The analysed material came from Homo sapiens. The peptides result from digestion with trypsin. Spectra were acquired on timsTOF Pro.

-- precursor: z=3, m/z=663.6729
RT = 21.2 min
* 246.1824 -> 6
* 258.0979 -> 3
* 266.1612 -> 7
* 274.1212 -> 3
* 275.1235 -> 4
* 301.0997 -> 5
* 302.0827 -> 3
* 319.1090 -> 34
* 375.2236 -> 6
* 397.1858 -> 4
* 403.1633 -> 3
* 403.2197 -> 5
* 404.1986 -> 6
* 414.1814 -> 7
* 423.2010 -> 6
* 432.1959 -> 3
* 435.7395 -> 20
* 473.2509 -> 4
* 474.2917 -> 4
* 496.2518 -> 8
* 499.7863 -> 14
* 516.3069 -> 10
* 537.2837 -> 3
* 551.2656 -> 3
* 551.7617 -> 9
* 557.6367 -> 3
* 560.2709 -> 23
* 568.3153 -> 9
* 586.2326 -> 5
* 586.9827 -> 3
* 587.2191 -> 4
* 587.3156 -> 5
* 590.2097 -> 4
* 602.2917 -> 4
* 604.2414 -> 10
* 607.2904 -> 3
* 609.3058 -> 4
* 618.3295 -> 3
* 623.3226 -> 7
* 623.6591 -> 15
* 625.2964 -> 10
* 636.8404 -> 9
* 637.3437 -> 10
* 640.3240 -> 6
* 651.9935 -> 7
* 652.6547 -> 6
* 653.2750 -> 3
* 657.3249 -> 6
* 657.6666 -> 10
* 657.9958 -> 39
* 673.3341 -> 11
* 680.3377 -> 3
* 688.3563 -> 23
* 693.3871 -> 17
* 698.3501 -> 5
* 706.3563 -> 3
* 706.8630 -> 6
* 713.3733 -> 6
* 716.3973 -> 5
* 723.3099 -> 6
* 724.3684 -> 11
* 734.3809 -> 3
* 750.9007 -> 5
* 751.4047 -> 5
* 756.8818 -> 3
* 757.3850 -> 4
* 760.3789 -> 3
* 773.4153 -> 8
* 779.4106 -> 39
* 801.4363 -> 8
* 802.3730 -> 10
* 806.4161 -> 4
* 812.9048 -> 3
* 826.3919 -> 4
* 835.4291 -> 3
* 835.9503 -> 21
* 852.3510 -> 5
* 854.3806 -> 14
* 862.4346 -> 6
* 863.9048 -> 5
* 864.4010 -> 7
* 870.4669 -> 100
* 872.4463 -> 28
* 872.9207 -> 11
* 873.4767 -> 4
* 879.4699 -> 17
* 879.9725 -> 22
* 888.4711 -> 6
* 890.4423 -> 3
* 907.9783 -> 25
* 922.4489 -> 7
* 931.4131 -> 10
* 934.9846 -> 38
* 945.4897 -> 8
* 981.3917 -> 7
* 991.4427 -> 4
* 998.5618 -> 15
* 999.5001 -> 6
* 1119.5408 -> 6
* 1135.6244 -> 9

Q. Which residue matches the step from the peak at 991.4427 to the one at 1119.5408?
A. Taking the difference yields 128.0981, in agreement with lysine (K), residue mass 128.0950.

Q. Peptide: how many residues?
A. It contains 19 residues.

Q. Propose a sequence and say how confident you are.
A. C(+71.04)GSLGN(+0.98)IHHKPGGGQVEVK
Probability correct: 0.99
Other possibilities: none close

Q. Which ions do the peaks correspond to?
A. y2 246.1824, int. HK 266.1612, int. HH 275.1235, b3-H2O 301.0997, b3 319.1090, y3 375.2236, int. PGGGQ 397.1858, int. HHK 403.2197, a4 404.1986, b4-H2O 414.1814, int. GN(+0.98)IH 423.2010, b4 432.1959, y9++ 435.7395, y4 474.2917, int. PGGGQV 496.2518, y10++ 499.7863, int. IHHK 516.3069, b10-H2O++ 551.2656, b10-NH3++ 551.7617, y16+++ 557.6367, b10++ 560.2709, y11++ 568.3153, b6-H2O 586.2326, b6-NH3 587.2191, b6 604.2414, y12++ 636.8404, y12++ iso1 637.3437, p-H2O+++ 657.6666, p-NH3+++ 657.9958, y13++ 693.3871, y7 716.3973, y14++ 750.9007, y14++ iso1 751.4047, y8 773.4153, y15++ 779.4106, a8 826.3919, y16++ 835.9503, b8 854.3806, b17-NH3++ 863.9048, b17-NH3++ iso1 864.4010, y9 870.4669, y17++ 879.4699, y17++ iso1 879.9725, y18++ 907.9783, b9 991.4427, y10 998.5618, b10 1119.5408, y11 1135.6244